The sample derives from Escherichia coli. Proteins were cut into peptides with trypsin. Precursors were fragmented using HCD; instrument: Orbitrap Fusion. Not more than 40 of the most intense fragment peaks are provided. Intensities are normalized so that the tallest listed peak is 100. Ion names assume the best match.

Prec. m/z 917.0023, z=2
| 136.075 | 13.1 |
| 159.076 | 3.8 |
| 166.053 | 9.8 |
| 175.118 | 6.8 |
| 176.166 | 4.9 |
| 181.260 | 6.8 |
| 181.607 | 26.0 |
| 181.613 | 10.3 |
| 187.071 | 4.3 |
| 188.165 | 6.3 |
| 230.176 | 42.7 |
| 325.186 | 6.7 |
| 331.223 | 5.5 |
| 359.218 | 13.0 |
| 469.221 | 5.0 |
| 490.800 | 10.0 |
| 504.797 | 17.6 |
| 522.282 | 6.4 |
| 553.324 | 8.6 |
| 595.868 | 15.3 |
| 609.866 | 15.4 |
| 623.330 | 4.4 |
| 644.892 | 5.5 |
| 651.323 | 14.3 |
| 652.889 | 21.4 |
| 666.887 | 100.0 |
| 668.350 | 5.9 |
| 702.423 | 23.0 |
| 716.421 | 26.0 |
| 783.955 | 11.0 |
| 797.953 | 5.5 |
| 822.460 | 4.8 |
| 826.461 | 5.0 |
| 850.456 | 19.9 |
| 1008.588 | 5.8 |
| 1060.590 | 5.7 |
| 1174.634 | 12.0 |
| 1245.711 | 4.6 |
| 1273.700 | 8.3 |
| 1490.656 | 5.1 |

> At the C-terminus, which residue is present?
Residue: tyrosine (Y).

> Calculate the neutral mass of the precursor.
1831.990 Da; that is (m/z − 1.00728) times 2.

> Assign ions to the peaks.
- Imm-Y, 136.075
- a1, 331.223
- b1, 359.218
- b2, 522.282
- b5++, 553.324
- b6++, 609.866
- a3, 623.330
- b3, 651.323
- b7++, 666.887
- b8++, 716.421
- b9++, 797.953
- b10++, 826.461
- b4, 1008.588

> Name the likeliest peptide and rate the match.
1) [+229.1629]-EYEK[+229.1629]PLNVYGY | firm

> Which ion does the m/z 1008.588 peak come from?
m/z 1008.588 is b4: the first 4 residues (EYEK), charge 1+.

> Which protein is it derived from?
ADP-L-glycero-D-manno-heptose-6-epimerase (hldD, P67911), residues 132 to 142.

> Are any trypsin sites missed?
None were missed.